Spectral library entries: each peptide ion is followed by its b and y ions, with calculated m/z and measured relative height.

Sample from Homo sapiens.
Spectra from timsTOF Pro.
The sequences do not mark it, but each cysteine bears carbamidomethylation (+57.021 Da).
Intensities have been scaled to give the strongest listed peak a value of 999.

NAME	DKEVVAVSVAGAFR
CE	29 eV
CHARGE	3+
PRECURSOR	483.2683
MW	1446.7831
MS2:
244.1292 | 230 "b2"
322.1874 | 226 "y2"
373.1718 | 259 "b3"
393.2245 | 147 "y3"
439.2481 | 95 "y9^2"
450.2459 | 543 "y4"
472.2402 | 174 "b4"
521.2831 | 999 "y5"
571.3086 | 126 "b5"
620.3515 | 311 "y6"
642.3457 | 446 "b6"
707.3835 | 574 "y7"
741.4141 | 72 "b7"
806.4519 | 85 "y8"
828.4462 | 42 "b8"
877.4890 | 91 "y9"
$$$$

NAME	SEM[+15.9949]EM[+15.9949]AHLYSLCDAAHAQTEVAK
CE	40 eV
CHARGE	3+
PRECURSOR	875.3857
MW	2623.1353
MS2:
218.1499 | 602 "y2"
317.2183 | 511 "y3"
364.1173 | 191 "b3"
442.2352 | 389 "y8^2"
446.2609 | 404 "y4"
477.7538 | 579 "y9^2"
493.1599 | 297 "b4"
513.2723 | 770 "y10^2"
547.3086 | 336 "y5"
562.7230 | 420 "b9^2"
570.7858 | 76 "y11^2"
640.1953 | 534 "b5"
650.8011 | 732 "y12^2"
662.7811 | 442 "b11^2"
675.3672 | 381 "y6"
707.3432 | 480 "y13^2"
711.2324 | 343 "b6"
742.7964 | 526 "b12^2"
746.4043 | 999 "y7"
750.8592 | 351 "y14^2"
800.3098 | 557 "b13^2"
832.3909 | 953 "y15^2"
835.8284 | 397 "b14^2"
848.2913 | 503 "b7"
871.3469 | 84 "b15^2"
883.4632 | 412 "y8"
888.9329 | 519 "y16^2"
939.8764 | 511 "b16^2"
954.5003 | 450 "y9"
957.4623 | 168 "y17^2"
961.3754 | 862 "b8"
975.3950 | 336 "b17^2"
992.9809 | 420 "y18^2"
1025.5375 | 458 "y10"
1066.4987 | 511 "y19^2"
1089.9481 | 435 "b19^2"
1124.4387 | 191 "b9"
1131.0199 | 221 "y20^2"
1140.5643 | 168 "y11"
1154.4694 | 175 "b20^2"
1204.0035 | 336 "b21^2"
1204.5376 | 359 "y21^2"
1239.5221 | 747 "b22^2"
1300.5950 | 168 "y12"
1324.5548 | 252 "b11"
$$$$

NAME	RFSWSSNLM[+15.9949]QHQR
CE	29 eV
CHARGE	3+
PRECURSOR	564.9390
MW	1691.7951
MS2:
303.1775 | 371 "y2"
358.1689 | 268 "y5^2"
376.1797 | 118 "b6^2"
391.2088 | 227 "b3"
433.2012 | 319 "b7^2"
440.2365 | 999 "y3"
471.7323 | 500 "y7^2"
568.2950 | 623 "y4"
577.2881 | 448 "b4"
664.3202 | 345 "b5"
695.8197 | 319 "b11^2"
715.3304 | 201 "y5"
751.3522 | 427 "b6"
828.4145 | 273 "y6"
865.3951 | 175 "b7"
942.4574 | 51 "y7"
978.4792 | 165 "b8"
1029.4894 | 134 "y8"
$$$$

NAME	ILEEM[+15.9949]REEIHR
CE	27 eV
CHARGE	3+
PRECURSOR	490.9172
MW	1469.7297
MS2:
312.1779 | 65 "y2"
420.2278 | 222 "y6^2"
425.2619 | 122 "y3"
493.7455 | 181 "y7^2"
554.3045 | 222 "y4"
558.2667 | 119 "y8^2"
622.7880 | 999 "y9^2"
679.3301 | 883 "y10^2"
683.3471 | 196 "y5"
1046.4823 | 65 "b8"
$$$$

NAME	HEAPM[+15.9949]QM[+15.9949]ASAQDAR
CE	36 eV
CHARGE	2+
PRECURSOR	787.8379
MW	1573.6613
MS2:
246.1561 | 999 "y2"
267.1088 | 452 "b2"
338.1459 | 561 "b3"
560.2787 | 999 "y5"
865.3832 | 150 "y8"
1237.5300 | 150 "y11"
1308.5671 | 821 "y12"
$$$$

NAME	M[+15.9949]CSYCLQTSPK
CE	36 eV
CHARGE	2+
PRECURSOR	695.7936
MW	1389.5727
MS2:
244.1656 | 933 "y2"
308.0733 | 463 "b2"
331.1976 | 318 "y3"
395.1053 | 661 "b3"
432.2453 | 681 "y4"
560.3038 | 999 "y5"
673.3879 | 542 "y6"
718.1993 | 278 "b5"
833.4186 | 377 "y7"
959.3420 | 437 "b7"
996.4819 | 390 "y8"
1083.5139 | 457 "y9"
1243.5446 | 172 "y10"
$$$$

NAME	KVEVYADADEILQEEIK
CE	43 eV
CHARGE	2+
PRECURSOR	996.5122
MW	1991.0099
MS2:
357.2133 | 317 "b3"
389.2395 | 583 "y3"
456.2816 | 781 "b4"
518.2820 | 851 "y4"
619.3450 | 366 "b5"
646.3406 | 682 "y5"
690.3821 | 643 "b6"
759.4247 | 435 "y6"
805.4091 | 386 "b7"
872.5088 | 218 "y7"
876.4462 | 999 "b8"
991.4731 | 574 "b9"
1001.5513 | 900 "y8"
1116.5782 | 356 "y9"
1120.5157 | 99 "b10"
1187.6154 | 307 "y10"
1302.6423 | 663 "y11"
1346.6838 | 119 "b12"
1373.6794 | 297 "y12"
1536.7428 | 415 "y13"
1603.7850 | 218 "b14"
$$$$

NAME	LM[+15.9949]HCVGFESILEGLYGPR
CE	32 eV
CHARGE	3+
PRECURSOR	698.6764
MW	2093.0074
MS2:
329.1932 | 431 "y3"
431.1909 | 779 "b7^2"
492.2565 | 999 "y4"
539.2283 | 715 "b9^2"
558.2163 | 275 "b4"
605.3406 | 568 "y5"
657.2847 | 522 "b5"
662.3621 | 339 "y6"
714.3062 | 330 "b6"
745.3444 | 403 "b13^2"
791.4046 | 623 "y7"
861.3746 | 861 "b7"
883.4180 | 504 "b15^2"
904.4887 | 760 "y8"
990.4172 | 192 "b8"
1077.4492 | 605 "b9"
1104.6047 | 220 "y10"
1190.5333 | 202 "b10"
$$$$

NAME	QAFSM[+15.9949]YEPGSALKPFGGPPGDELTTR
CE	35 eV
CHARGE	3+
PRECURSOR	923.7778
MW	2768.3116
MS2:
347.1714 | 338 "b3"
434.2034 | 218 "b4"
493.2511 | 588 "y9^2"
581.2388 | 459 "b5"
619.3409 | 886 "y5"
672.3331 | 653 "y13^2"
713.8372 | 193 "b13^2"
736.3806 | 894 "y14^2"
744.3021 | 516 "b6"
792.9227 | 395 "y15^2"
828.4412 | 395 "y16^2"
864.4085 | 733 "b16^2"
873.3447 | 459 "b7"
888.4421 | 161 "y8"
900.4680 | 282 "y18^2"
948.9943 | 999 "y19^2"
985.4949 | 306 "y9"
1013.5156 | 242 "y20^2"
1042.5164 | 491 "y10"
1095.0472 | 540 "y21^2"
1114.4509 | 370 "b10"
1168.5649 | 330 "y22^2"
1212.0811 | 210 "y23^2"
1285.6152 | 105 "y24^2"
1298.5721 | 161 "b12"
1343.6591 | 411 "y13"
$$$$

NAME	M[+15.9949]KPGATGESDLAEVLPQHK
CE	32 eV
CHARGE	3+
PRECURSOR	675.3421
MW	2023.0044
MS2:
255.1452 | 999 "y4^2"
284.1717 | 213 "y2"
394.6840 | 827 "b8^2"
495.7135 | 901 "b10^2"
501.2490 | 311 "b5"
509.2831 | 622 "y4"
517.8033 | 197 "y9^2"
552.2555 | 966 "b11^2"
575.3168 | 393 "y10^2"
587.7740 | 442 "b12^2"
622.3671 | 311 "y5"
652.2953 | 360 "b13^2"
721.4355 | 303 "y6"
758.3716 | 516 "b15^2"
788.3607 | 180 "b8"
826.4179 | 360 "y16^2"
850.4781 | 557 "y7"
874.9443 | 475 "y17^2"
921.5153 | 622 "y8"
990.4197 | 246 "b10"
1103.5038 | 393 "b11"
1174.5409 | 213 "b12"
1422.7223 | 540 "y13"
$$$$

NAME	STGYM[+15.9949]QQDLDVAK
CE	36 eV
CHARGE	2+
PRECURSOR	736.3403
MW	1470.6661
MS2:
218.1499 | 547 "y2"
246.1084 | 721 "b3"
317.2183 | 625 "y3"
409.1718 | 348 "b4"
432.2453 | 391 "y4"
545.3293 | 374 "y5"
556.2072 | 391 "b5"
660.3563 | 460 "y6"
684.2657 | 678 "b6"
788.4149 | 182 "y7"
916.4734 | 999 "y8"
1063.5088 | 182 "y9"
1283.5936 | 104 "y11"
$$$$